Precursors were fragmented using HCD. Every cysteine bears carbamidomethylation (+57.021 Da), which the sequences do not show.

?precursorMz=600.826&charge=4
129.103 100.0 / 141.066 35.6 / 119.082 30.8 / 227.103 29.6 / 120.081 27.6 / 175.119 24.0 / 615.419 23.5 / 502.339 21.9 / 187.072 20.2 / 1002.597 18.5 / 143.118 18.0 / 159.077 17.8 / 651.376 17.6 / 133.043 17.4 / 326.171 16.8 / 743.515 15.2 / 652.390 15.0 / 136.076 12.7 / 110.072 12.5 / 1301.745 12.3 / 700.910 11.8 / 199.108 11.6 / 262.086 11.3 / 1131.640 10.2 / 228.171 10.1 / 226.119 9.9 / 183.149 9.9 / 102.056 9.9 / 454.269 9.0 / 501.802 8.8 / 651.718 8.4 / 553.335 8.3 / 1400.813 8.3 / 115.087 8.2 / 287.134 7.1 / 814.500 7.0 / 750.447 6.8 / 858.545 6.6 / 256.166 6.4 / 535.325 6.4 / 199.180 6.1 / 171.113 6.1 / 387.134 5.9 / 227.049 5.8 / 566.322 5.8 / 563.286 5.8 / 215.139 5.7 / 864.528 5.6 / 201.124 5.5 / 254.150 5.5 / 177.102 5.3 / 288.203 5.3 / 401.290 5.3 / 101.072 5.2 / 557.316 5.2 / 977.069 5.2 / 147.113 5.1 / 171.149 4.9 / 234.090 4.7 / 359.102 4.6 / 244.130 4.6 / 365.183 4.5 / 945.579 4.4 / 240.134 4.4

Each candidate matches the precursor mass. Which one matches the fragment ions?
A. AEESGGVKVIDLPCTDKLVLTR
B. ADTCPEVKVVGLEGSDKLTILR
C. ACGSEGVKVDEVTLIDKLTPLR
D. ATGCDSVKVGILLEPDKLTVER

B. b and y ions matched to peaks: 2 for A, 21 for B, 2 for C and 1 for D.

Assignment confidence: 99%
Fragment annotation:
* 175.119 = y1
* 288.203 = y2
* 401.290 = y3
* 502.339 = y4
* 615.419 = y5
* 743.515 = y6
* 858.545 = y7
* 945.579 = y8
* 1002.597 = y9
* 501.802 = y9^2
* 1131.640 = y10
* 566.322 = y10^2
* 1301.745 = y12
* 651.376 = y12^2
* 1400.813 = y13
* 700.910 = y13^2
* 750.447 = y14^2
* 814.500 = y15^2
* 977.069 = y18^2
* 651.718 = y18^3
* 187.072 = b2
* 557.316 = y10-H2O^2
* 159.077 = a2
* 256.166 = internal VVG
* 326.171 = internal PEV
* 387.134 = internal CPE
* 454.269 = internal PEVK
* 553.335 = internal PEVKV
* 102.056 = immonium E
* 133.043 = immonium C(cam)